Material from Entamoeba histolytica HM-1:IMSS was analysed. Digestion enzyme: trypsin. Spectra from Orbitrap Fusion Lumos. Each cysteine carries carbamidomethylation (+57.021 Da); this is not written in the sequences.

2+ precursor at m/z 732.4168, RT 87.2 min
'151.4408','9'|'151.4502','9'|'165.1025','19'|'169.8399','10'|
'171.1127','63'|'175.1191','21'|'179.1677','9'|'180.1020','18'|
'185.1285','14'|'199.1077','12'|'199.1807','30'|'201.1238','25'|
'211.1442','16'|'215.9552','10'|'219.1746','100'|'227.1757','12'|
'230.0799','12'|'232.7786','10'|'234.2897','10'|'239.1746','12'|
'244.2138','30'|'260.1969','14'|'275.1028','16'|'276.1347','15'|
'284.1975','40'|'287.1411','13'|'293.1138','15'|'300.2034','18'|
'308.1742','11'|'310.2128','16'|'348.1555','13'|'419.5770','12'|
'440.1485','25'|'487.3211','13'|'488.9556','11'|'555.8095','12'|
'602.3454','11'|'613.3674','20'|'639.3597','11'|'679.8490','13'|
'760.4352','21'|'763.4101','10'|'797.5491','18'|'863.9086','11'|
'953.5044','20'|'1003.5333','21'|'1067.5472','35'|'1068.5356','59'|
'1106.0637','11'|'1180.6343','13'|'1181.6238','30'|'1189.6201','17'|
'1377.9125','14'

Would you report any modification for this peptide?
No modification to report.

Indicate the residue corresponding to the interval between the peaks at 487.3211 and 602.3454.
Gap: 115.0243 | Match: aspartate (D) | Residue mass: 115.0269

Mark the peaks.
260.1969 is y2 +LK, 487.3211 is y4 +NI, 602.3454 is y5 +D, 953.5044 is y8 +GFF, 1067.5472 is y9 +N, 1180.6343 is y10 +I, 171.1127 is b2 +VA, 284.1975 is b3 +I

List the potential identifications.
VAIINGFFDNILK 0.99

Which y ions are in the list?
y2, y4, y5, y8, y9 and y10.